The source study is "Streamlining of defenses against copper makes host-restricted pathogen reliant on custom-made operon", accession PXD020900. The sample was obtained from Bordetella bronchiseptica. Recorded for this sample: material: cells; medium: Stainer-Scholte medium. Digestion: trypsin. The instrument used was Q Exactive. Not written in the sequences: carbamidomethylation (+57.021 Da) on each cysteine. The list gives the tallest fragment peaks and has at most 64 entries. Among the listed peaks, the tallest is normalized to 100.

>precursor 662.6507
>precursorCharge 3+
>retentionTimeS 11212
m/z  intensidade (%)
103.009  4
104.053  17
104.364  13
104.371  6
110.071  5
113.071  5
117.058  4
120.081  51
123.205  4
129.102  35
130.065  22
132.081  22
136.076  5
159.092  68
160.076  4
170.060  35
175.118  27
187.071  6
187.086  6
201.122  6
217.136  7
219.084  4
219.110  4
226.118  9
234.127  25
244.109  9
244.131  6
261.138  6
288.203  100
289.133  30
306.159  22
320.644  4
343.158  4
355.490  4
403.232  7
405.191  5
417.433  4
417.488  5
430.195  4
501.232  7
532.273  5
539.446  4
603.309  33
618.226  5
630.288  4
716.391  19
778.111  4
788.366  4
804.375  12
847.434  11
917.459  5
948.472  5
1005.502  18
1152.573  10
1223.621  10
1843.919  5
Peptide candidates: {"WFADDKAFGTMLAEDIR": "confident"}
PTMs: none | Chemical formula: C90H132N22O27S | Monoisotopic mass: 1984.9353 Da | Intensity explained: 55% | Bond coverage: 12 of 16 | Protein's organism: Bordetella bronchiseptica | Stretches of unproven order: W1-A3, D4-K6
Peak annotations:
  175.118 y1
  288.203 y2
  403.232 y3
  532.273 y4
  603.309 y5
  716.391 y6
  847.434 y7
  948.472 y8
  1005.502 y9
  1152.573 y10
  1223.621 y11
  405.191 b3
  306.159 a2
  187.071 AD internal
  430.195 ADDK internal
  104.053 M immonium
  120.081 F immonium
  159.092 W immonium